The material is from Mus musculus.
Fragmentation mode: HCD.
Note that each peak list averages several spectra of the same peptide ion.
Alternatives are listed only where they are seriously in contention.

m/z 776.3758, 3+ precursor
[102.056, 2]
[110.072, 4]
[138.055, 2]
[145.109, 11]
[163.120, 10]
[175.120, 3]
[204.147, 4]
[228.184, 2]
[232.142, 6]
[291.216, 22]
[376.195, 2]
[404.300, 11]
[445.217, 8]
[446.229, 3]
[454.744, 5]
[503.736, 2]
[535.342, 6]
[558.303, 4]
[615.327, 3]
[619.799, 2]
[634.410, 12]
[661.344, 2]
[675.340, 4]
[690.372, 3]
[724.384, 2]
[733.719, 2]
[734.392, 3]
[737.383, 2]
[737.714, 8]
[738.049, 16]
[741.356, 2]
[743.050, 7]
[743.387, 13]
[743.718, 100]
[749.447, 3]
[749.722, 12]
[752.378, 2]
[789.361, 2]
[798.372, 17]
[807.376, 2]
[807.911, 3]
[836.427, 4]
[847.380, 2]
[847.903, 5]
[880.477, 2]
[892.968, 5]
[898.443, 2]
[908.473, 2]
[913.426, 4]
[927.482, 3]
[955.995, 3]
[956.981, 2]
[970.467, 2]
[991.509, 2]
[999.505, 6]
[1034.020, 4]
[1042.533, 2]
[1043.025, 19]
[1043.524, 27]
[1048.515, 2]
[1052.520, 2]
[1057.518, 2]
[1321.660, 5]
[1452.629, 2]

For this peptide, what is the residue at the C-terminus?
Lysine (K).

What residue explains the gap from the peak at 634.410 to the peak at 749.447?
With a residue mass of 115.027, aspartate (D) matches the gap of 115.037.

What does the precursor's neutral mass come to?
Evaluating 3 × (m/z − 1.00728) gives 2326.106 Da.

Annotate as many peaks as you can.
291.216,y1
404.300,y2
535.342,y3
634.410,y4
749.447,y5
880.477,y6
1321.660,y10
661.344,y10^2
807.911,y12^2
836.427,y13^2
892.968,y14^2
232.142,b1
376.195,b3
503.736,b8^2
991.509,y7-H2O
927.482,y15-H3PO4^2
955.995,y16-H3PO4^2
999.505,y17-H3PO4^2
445.217,b4-H3PO4
558.303,b5-H3PO4
615.327,b6-H3PO4
752.378,b7-H3PO4
908.473,b8-H3PO4
454.744,b8-H3PO4^2
675.340,b12-H3PO4^2
798.372,b14-H3PO4^2
847.903,b15-H3PO4^2
913.426,b16-H3PO4^2
204.147,a1
743.718,parent-H3PO4^3
102.056,E immonium
110.072,H immonium
145.109,cleaved tag

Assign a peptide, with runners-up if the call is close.
[+144.1021]-SSGS[+79.9663]LGHRPSQEMDVMLK[+144.1021]
Confidence in the match: 98%
Alternative assignments: nothing close

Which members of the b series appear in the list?
b1, b3 and b8.

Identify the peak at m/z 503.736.
m/z 503.736 is identified as b8^2, representing the first 8 residues (SSGSLGHR), charge 2+.

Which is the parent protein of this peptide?
Centrosomal protein of 170 kDa (Cep170, Q6A065), residues 460 to 477.